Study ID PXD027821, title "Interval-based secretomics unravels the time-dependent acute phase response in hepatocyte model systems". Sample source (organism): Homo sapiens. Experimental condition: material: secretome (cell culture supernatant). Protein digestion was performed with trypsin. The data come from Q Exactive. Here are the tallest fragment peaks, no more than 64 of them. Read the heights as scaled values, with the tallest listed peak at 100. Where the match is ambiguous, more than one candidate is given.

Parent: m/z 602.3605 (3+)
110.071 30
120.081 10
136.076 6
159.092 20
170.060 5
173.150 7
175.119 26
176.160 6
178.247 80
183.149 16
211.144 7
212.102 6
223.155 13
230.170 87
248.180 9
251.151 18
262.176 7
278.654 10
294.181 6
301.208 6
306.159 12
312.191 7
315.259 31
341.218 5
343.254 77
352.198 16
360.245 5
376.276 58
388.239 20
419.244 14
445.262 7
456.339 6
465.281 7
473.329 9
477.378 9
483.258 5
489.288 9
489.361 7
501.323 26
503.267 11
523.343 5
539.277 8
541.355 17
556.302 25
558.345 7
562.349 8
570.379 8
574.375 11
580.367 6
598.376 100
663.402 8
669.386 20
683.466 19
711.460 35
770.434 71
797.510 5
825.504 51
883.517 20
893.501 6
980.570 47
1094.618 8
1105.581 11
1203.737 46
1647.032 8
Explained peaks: y1 +R 175.119, y2 +M 306.159, y3 +I 419.244, y4 +H 556.302, y4²⁺ 278.654, y5 +L 669.386, y6 +T 770.434, y7 +L 883.517, y8 +P 980.570, y9 +N 1094.618, b1 +(+229.16)-L 343.254, b3 +PT 541.355, b4 +G 598.376, b5 +I 711.460, b6 +N 825.504, y4-NH3 539.277, b3-H2O 523.343, b4-H2O 580.367, a1 315.259, a4 570.379, a5 683.466, a6 797.510, int(PL-CO) 183.149, int(PL) 211.144, int(NP) 212.102, int(LH-CO) 223.155, int(LH) 251.151, int(PLT-H2O) 294.181, int(PLT) 312.191, int(TLH) 352.198, int(LTLH) 465.281, int(PTGIN) 483.258, imm H 110.071, intact tag 230.170
Putative IDs:
  (+229.16)-LPTGINPLTLHIMR, 0.99
Mods: a TMT 6/10/11-plex tag on the N-terminus
Formula: C79[13C]4H142N21[15N]O20S
Theoretical neutral mass: 1804.0596 Da
Explained intensity: 66%
Bond coverage: 12 of 13
Protein: WD repeat-containing protein 44 (WDR44, Q5JSH3)
Residues: 377-390
Protein's organism: Homo sapiens
Observed mass: 1804.060 Da
Residues whose order the peaks leave open: P2-T3